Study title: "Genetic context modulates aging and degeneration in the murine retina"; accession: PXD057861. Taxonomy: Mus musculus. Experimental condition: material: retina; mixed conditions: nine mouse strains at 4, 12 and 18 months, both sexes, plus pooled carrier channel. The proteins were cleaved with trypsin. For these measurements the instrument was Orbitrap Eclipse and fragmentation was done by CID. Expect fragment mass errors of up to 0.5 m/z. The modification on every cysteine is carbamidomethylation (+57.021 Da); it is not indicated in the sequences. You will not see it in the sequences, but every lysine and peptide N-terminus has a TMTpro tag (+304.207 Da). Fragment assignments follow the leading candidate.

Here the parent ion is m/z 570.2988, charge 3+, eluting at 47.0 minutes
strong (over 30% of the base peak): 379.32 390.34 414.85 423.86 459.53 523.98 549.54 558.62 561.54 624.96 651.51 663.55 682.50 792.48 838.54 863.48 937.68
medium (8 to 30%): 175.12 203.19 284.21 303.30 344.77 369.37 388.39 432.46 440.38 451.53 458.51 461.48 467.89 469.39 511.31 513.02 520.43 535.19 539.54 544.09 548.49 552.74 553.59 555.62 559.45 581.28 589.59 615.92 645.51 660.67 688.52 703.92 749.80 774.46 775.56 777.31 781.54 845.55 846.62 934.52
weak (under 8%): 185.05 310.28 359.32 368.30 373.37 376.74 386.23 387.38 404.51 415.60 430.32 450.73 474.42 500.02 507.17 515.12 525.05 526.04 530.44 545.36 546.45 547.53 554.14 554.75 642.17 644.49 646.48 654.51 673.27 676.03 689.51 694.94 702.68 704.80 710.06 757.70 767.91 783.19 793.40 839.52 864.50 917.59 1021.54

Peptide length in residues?
The peptide has 14 residues.

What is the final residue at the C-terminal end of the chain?
R (arginine).

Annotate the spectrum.
y1 at 175.12 | y2 at 303.30 | y3 at 390.34 | b1 at 404.51 | y8^2 at 432.46 | b7^2 at 459.53 | y4 at 461.48 | y9^2 at 467.89 | y10^2 at 511.31 | b8^2 at 523.98 | y5-H2O at 530.44 | y5 at 548.49 | b3 at 589.59 | b10-H2O^2 at 615.92 | b10^2 at 624.96 | b11-H2O^2 at 651.51 | b11^2 at 660.67 | y6 at 663.55 | b4 at 688.52 | b4 iso1 at 689.51 | b12^2 at 703.92 | y7-H2O at 774.46 | b5 at 775.56 | y7 at 792.48 | y7 iso1 at 793.40 | b6 at 846.62 | y8 at 863.48 | y8 iso1 at 864.50 | y9 at 934.52 | y10 at 1021.54

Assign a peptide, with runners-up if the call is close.
VANVSAAEDSASQR
How sure: 0.99

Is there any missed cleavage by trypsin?
No, none.

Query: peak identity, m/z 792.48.
Peak at m/z 792.48, assigned y7: the last 7 residues (EDSASQR), charge 1+.

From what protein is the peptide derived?
Probable ATP-dependent RNA helicase DDX56 (Ddx56, Q9D0R4), residues 115 to 128.